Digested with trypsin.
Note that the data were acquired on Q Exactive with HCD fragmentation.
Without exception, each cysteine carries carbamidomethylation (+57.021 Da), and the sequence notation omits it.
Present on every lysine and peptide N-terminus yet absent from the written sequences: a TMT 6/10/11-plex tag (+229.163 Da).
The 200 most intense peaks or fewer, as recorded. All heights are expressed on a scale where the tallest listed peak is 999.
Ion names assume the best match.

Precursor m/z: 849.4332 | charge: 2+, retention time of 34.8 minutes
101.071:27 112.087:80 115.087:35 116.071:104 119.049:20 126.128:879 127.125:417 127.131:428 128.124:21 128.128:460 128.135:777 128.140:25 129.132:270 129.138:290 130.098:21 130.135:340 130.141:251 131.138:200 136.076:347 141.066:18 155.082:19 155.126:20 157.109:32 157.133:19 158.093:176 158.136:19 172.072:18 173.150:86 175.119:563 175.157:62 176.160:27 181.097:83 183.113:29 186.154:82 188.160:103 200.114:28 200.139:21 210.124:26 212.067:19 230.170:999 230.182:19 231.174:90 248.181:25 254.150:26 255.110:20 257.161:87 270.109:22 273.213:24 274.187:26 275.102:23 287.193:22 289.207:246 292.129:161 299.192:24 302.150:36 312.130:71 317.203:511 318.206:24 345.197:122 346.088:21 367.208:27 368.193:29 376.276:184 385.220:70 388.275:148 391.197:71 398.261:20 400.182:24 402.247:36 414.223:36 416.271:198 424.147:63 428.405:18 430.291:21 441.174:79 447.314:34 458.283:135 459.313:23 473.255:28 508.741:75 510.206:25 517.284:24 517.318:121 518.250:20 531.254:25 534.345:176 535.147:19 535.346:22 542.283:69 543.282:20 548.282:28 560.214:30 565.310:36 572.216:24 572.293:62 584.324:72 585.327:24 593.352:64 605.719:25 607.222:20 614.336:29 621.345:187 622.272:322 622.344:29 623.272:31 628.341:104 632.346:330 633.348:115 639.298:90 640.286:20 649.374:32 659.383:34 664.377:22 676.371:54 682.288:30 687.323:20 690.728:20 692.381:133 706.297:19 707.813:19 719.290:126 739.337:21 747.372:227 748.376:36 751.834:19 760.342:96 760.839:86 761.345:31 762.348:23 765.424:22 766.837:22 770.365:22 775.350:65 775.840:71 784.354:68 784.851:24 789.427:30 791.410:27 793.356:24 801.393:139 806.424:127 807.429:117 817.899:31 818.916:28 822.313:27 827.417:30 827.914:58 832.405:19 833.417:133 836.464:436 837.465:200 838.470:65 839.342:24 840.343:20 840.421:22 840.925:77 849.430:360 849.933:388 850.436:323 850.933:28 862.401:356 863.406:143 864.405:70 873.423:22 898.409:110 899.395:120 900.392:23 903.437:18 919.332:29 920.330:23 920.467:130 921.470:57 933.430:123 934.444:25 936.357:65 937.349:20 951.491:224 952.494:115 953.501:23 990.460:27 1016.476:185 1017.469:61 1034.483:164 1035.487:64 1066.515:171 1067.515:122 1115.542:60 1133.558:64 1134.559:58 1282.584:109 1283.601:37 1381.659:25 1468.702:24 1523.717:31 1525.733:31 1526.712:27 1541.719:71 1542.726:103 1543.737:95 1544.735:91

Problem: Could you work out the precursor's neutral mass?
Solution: Neutral mass: 1696.852 Da; formula: (m/z − 1.00728) × 2.

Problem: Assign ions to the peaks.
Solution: immonium Q (101.071), immonium R-NH3 (112.087), reporter (126.128), reporter (127.125), reporter (127.131), reporter (128.124), reporter (128.128), reporter (128.135), reporter (128.140), reporter (129.132), reporter (129.138), reporter (130.135), reporter (130.141), reporter (131.138), immonium Y (136.076), y1-H2O (157.109), y1-NH3 (158.093), y1 (175.119), cleaved tag (230.170), cleaved tag isotope (231.174), y2-NH3 (257.161), y2 (274.187), a1 (289.207), internal YQ (292.129), b1 (317.203), b1 isotope (318.206), internal DDD (346.088), y3-NH3 (385.220), a2 (388.275), internal VYQ (391.197), b2-H2O (398.261), y3 (402.247), b2 (416.271), b3 (517.318), y4-NH3 (548.282), y4 (565.310), b4-H2O (614.336), b4 (632.346), b4 isotope (633.348), y5 (664.377), b5 (747.372), b5 isotope (748.376), y6 (765.424), y7 (836.464), y7 isotope (837.465), y7 2nd isotope (838.470), p-H2O²⁺ (840.421), p-NH3²⁺ (840.925), p²⁺ (849.430), p²⁺ isotope (849.933), p²⁺ 2nd isotope (850.436), p²⁺ 3rd isotope (850.933), b6 (862.401), b6 isotope (863.406), b6 2nd isotope (864.405), b7 (933.430), y8 (951.491), y8 isotope (952.494), y8 2nd isotope (953.501), b8-H2O (1016.476), b8 (1034.483), b8 isotope (1035.487), y9 (1066.515), y9 isotope (1067.515), b9-H2O (1115.542), b9 (1133.558), b9 isotope (1134.559), y11 (1282.584), y12 (1381.659)

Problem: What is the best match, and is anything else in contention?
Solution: SVTDDDATVYQVR
Posterior probability: 99%

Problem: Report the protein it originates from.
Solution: Titin (Ttn, A2ASS6), residues 32780 to 32792.